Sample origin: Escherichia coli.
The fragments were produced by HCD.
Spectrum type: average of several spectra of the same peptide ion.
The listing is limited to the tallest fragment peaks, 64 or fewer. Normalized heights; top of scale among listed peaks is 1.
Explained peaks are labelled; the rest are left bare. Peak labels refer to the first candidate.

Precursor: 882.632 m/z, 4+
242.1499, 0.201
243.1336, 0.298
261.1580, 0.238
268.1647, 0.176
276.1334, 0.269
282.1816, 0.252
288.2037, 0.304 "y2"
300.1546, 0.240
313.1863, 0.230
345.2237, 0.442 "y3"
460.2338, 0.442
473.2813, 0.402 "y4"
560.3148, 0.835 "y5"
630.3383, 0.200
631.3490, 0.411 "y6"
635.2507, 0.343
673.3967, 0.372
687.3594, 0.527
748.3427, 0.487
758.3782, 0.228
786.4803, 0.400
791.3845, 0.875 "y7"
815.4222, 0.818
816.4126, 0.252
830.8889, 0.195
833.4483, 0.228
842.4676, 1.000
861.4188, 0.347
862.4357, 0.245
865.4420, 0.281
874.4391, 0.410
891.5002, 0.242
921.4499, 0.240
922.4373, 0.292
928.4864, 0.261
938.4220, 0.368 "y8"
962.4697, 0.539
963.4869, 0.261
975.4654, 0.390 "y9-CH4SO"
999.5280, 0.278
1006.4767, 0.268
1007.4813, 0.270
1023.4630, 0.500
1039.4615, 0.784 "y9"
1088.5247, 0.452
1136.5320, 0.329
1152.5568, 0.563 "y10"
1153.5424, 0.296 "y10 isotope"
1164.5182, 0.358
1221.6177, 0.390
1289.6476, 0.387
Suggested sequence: GSMEEWQAMGVMNYEMESATLLTM[Oxidation]C[Carbamidomethyl]ASQGLR
Confidence in the match: 75%
Also possible: another sequence or form (confidence 25%)